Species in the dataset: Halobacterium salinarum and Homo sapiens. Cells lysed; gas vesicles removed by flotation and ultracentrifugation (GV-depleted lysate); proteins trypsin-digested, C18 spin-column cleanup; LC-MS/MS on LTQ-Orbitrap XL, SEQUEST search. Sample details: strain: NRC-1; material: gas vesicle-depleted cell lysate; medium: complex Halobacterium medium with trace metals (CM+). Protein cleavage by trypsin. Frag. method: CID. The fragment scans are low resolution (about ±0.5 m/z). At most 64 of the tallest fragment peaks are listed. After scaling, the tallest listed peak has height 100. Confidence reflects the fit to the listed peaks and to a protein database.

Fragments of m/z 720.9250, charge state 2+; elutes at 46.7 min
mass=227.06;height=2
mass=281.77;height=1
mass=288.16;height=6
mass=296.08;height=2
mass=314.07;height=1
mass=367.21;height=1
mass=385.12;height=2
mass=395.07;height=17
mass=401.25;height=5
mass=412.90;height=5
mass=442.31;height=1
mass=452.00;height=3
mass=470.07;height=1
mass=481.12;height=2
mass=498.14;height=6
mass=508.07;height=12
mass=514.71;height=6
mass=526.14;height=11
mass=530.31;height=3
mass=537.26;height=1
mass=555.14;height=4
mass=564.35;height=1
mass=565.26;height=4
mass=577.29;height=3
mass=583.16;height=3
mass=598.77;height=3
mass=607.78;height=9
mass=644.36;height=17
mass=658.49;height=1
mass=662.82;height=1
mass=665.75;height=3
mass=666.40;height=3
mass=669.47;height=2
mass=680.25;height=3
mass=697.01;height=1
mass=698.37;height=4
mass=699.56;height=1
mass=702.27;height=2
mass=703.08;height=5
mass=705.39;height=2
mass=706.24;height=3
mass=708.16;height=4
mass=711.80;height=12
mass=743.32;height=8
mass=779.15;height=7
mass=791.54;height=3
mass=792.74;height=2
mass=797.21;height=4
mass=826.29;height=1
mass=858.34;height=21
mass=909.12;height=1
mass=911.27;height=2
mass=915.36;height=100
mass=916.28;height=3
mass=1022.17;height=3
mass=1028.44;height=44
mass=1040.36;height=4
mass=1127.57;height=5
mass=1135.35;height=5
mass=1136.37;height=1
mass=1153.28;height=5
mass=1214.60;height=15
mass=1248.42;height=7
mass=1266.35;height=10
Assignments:
y8: 915.36
y9: 1028.44
y7: 858.34
b4-H2O: 395.07
y5: 644.36
y11: 1214.60
precursor-H2O 2+: 711.80
b5-H2O: 508.07
b5: 526.14
b12: 1266.35
y11 2+: 607.78
y6: 743.32
y9 2+: 514.71
a5: 498.14
y2: 288.16
y10: 1127.57
y3: 401.25
b6-H2O: 565.26
b8: 797.21
b7: 698.37
b10: 1040.36
y4: 530.31
b6: 583.16
y8 13C: 916.28
b7-H2O: 680.25
b9: 911.27
b3-H2O: 296.08
b7 13C: 699.56
Best match: LLSVIGDVNELIR - 99%
PTMs: none; Theoretical neutral mass: 1439.8348 Da; Intensity explained: 78%; Bonds covered: 11 of 12; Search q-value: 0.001; Protein: Elongation factor 2 (fusA, Q9HM85); Position in protein: 168-180; Measured neutral mass: 1439.835 Da; Residues whose order the peaks leave open: none